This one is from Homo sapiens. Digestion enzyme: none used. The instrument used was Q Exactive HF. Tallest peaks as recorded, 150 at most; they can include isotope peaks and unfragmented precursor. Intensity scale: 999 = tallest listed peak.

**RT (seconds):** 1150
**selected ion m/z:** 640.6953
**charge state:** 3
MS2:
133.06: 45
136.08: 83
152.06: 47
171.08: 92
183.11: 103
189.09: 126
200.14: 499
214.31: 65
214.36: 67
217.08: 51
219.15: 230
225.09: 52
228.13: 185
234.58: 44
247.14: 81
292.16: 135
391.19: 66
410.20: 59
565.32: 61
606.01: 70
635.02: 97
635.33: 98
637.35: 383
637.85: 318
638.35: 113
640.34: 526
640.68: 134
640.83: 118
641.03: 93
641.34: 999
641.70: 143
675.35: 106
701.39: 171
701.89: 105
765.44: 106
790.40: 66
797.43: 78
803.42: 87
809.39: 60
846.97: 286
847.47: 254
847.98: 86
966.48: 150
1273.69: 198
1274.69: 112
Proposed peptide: NIYKKPPIYKQRESVG
P(correct): 99%
Chemical formula: C88H142N24O24
Monoisotopic mass: 1919.0629 Da
Precursor mass error: +0.6 ppm
Species: Homo sapiens
Measured neutral mass: 1919.064 Da
Labelled peaks: 136.08 [immonium Y], 189.09 [internal ES-28], 200.14 [a2], 217.08 [internal ES], 228.13 [b2], 292.16 [internal YK], 391.19 [b3], 635.02 [precursor-17^3], 637.35 [y11^2], 637.85 [y11^2 13C], 638.35 [y11^2 13C2], 640.68 [precursor^3], 641.03 [precursor^3 13C], 675.35 [y6], 701.39 [y12^2], 701.89 [y12^2 13C], 765.44 [b12^2], 803.42 [y7], 846.97 [y14^2], 847.47 [y14^2 13C], 847.98 [y14^2 13C2], 966.48 [y8], 1273.69 [y11], 1274.69 [y11 13C]